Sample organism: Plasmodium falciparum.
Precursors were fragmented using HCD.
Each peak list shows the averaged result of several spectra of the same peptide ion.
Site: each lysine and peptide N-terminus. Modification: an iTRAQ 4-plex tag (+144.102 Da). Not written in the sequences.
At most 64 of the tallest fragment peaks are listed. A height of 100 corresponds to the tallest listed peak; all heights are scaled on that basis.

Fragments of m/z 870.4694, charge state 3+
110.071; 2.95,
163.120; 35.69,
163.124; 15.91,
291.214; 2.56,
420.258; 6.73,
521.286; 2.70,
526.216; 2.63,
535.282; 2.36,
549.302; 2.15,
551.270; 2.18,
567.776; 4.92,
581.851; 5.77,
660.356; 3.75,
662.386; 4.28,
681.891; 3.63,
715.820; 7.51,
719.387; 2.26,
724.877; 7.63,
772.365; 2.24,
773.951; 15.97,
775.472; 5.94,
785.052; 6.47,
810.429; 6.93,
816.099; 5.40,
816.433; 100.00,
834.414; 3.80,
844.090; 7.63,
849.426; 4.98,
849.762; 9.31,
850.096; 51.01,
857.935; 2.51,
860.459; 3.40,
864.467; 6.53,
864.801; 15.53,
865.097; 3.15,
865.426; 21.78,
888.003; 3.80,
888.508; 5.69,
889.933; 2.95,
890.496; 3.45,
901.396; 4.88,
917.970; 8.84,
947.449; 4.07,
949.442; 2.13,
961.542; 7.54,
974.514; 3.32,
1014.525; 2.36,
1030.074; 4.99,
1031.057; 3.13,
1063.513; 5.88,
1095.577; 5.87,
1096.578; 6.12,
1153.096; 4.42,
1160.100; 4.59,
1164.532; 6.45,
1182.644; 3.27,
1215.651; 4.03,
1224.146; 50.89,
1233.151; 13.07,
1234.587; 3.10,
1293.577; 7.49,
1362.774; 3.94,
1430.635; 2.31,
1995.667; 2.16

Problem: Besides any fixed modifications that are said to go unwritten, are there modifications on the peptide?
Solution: Yes: cyclisation to pyroglutamate on Q1.

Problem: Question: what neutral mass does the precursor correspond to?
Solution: By the relation M = (m/z − 1.00728) × 3, M is 2608.386 Da.

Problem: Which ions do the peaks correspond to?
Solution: y1 +K (291.214), y2 +E (420.258), y3 +E (549.302), y4 +L (662.386), y5 +I (775.472), y6 +D (890.496), y7++ +K (581.851), y9 +AE (1362.774), y9++ (681.891), y11++ +AI (773.951), y13++ +LD (888.003), y14++ +F (961.542), y15++ +H (1030.074), b4 (551.270), b8 (1063.513), b9++ +A (567.776), b13++ (860.459), b14++ +D (917.970), b15++ +I (974.514), b16++ +L (1031.057), b17++ +E (1095.577), b18++ +E (1160.100), parent-H2O+++ (864.467), parent-NH3+++ (864.801), immonium H (110.071), y13++ iso1 (888.508)

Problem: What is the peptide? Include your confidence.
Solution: Q[Gln->pyro-Glu]HSAHFLDAIAEKDILEEK (firm, 99%)